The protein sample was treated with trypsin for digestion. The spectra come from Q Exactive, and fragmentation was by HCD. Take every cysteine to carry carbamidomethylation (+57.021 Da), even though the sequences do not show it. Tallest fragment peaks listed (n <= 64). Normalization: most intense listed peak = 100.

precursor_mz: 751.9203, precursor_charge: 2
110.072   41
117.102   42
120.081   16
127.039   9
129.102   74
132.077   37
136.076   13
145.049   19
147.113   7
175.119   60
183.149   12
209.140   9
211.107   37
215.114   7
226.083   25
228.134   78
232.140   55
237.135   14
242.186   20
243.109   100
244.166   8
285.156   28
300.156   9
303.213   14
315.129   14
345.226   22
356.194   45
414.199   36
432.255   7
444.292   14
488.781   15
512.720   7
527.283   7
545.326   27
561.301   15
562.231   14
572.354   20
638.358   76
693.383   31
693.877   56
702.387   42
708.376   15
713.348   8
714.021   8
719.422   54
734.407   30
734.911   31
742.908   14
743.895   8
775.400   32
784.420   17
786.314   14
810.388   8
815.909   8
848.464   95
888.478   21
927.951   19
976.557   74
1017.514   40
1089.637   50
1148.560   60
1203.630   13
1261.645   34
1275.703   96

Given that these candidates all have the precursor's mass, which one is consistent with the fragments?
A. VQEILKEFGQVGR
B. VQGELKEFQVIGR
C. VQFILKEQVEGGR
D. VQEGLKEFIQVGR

VQGELKEFQVIGR, labeled B. Totals of matched b and y ions: 6 for A, 19 for B, 6 for C and 16 for D.

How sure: near certain, 99%
Explained peaks: imm. F = 120.081, y(1) = 175.119, b(2)-NH3 = 211.107, y(2)-NH3 = 215.114, b(2) = 228.134, y(2) = 232.140, int(LK) = 242.186, b(3) = 285.156, int(GEL) = 300.156, int(QGE) = 315.129, y(3) = 345.226, b(4) = 414.199, y(4) = 444.292, y(8) 2+ = 488.781, b(5) = 527.283, y(9) 2+ = 545.326, y(5) = 572.354, y(11) 2+ = 638.358, y(12)-H2O 2+ = 693.383, y(12)-NH3 2+ = 693.877, y(12) 2+ = 702.387, y(6) = 719.422, parent-H2O 2+ = 742.908, b(7) = 784.420, y(7) = 848.464, y(8) = 976.557, y(9) = 1089.637, y(11) = 1275.703
Looks chimeric with: NQIMEIVDEEKR (2+), giving b(2) = 243.109, y(2) = 303.213, b(3) = 356.194, y(3) = 432.255, y(4) = 561.301, y(6) = 775.400, y(7) = 888.478, y(9) = 1148.560, y(10) = 1261.645